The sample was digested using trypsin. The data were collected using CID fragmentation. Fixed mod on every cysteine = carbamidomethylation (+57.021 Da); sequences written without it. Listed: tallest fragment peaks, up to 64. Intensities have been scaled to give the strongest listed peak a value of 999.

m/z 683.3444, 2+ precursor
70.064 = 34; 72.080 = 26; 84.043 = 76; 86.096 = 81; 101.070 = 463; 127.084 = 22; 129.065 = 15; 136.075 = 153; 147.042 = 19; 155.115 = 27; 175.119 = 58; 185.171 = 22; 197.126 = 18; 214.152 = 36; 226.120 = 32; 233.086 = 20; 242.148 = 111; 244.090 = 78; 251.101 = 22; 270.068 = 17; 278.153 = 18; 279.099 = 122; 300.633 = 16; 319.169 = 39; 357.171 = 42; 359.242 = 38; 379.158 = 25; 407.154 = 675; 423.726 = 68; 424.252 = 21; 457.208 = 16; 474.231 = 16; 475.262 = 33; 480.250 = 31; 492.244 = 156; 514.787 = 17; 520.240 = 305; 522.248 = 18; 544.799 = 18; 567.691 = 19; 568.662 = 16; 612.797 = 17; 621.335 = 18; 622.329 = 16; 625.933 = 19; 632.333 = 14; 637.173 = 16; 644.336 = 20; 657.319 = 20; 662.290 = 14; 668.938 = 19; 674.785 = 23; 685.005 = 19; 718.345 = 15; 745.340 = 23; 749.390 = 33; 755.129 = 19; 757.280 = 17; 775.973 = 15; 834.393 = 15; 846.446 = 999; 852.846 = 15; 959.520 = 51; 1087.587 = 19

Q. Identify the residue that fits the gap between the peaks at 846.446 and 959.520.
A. The gap amounts to 113.074; the matching residue is leucine or isoleucine (L/I) at residue mass 113.084.

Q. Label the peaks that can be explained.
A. y1 at 175.119, y3 at 359.242, y5 at 621.335, y7 at 749.390, y8 at 846.446, y8²⁺ at 423.726, y9 at 959.520, y10 at 1087.587, b2 at 279.099, b3 at 407.154, b4 at 520.240, b7 at 745.340, a2 at 251.101, a3 at 379.158, a4 at 492.244, GA internal at 129.065, QI-CO internal at 214.152, PGA internal at 226.120, QI internal at 242.148, DQ internal at 244.090, immonium P at 70.064, immonium L/I at 86.096, immonium Q at 101.070, immonium Y at 136.075

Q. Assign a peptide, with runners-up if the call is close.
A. YDQIPGAFDALR
Assignment confidence: 99%
Close rivals: -